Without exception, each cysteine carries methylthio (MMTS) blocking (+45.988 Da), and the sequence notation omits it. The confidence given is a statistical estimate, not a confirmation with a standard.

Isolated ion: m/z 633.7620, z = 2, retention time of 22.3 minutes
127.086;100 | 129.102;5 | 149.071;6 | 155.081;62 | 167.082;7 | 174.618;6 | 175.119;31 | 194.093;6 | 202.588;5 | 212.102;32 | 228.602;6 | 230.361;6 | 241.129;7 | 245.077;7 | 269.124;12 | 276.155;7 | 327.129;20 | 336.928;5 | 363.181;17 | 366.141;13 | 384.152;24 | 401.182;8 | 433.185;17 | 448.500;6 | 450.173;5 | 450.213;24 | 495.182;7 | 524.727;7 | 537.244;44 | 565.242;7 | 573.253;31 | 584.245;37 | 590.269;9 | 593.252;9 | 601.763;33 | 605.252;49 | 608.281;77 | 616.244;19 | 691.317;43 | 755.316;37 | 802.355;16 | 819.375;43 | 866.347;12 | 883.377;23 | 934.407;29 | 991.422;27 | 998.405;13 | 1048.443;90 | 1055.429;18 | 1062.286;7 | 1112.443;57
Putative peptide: GPGGDQM(ox)ASSGMR
How sure: high
Mods: oxidation on M7; Elemental formula: C47H79N17O20S2; Calculated mass: 1265.5129 Da; Order not fixed by the main ion series: G11-M12
Peak annotations:
- 127.086: a2
- 1048.443: y11-64
- 608.281: y6
- 155.081: b2
- 1112.443: y11
- 605.252: y12(2+)
- 537.244: y5
- 819.375: y8-64
- 691.317: y7-64
- 755.316: y7
- 601.763: precursor-64(2+)
- 212.102: b3
- 573.253: y12-64(2+)
- 175.119: y1
- 934.407: y9-64
- 991.422: y10-64
- 450.213: y4
- 384.152: b5
- 883.377: y8
- 327.129: internal PGGD
- 1055.429: y10
- 433.185: y4-17
- 363.181: y3
- 366.141: b5-18
- 998.405: y9
- 269.124: b4
- 866.347: y8-17
- 590.269: y6-18
- 495.182: b6-17
- 241.129: a4
- 194.093: b3-18

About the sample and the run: The material is from Marchantia polymorpha. enzyme=trypsin. The instrument was Orbitrap Exploris 480, and the fragmentation method was HCD.